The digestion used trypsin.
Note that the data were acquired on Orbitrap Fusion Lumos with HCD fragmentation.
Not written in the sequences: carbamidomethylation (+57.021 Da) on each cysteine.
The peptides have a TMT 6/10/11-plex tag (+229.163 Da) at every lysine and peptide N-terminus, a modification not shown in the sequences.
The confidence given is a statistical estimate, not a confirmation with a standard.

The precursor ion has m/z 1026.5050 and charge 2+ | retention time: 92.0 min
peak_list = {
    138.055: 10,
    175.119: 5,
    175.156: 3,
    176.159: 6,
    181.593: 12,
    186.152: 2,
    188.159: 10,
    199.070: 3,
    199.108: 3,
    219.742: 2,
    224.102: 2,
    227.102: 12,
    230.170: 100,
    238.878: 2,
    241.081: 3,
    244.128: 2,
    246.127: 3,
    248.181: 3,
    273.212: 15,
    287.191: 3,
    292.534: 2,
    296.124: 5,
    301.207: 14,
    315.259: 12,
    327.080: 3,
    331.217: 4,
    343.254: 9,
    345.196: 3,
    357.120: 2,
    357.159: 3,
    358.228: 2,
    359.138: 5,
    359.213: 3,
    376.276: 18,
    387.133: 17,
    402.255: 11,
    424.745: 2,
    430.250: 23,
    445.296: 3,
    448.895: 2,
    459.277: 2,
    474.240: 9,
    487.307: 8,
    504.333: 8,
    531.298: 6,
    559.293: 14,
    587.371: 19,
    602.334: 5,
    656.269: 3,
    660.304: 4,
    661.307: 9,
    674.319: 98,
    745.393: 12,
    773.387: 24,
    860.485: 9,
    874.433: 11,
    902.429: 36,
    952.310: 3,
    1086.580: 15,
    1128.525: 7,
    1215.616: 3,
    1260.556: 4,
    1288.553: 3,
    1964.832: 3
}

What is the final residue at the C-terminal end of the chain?
Lysine, written K.

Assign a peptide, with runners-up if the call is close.
#1 AEEDVEPECIM(+15.99)QK: 99%

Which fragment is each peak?
199.108 → int EP-CO
227.102 → int EP
230.170 → intact tag
273.212 → a(1)
301.207 → b(1)
376.276 → y(1)
387.133 → int PEC
402.255 → a(2)
430.250 → b(2)
487.307 → y(2)-NH3
504.333 → y(2)
531.298 → a(3)
559.293 → b(3)
587.371 → y(3)-CH4SO
674.319 → b(4)
745.393 → a(5)
773.387 → b(5)
860.485 → y(5)-CH4SO
874.433 → a(6)
902.429 → b(6)
1086.580 → y(7)-CH4SO
1128.525 → b(8)
1215.616 → y(8)-CH4SO
1260.556 → a(9)
1288.553 → b(9)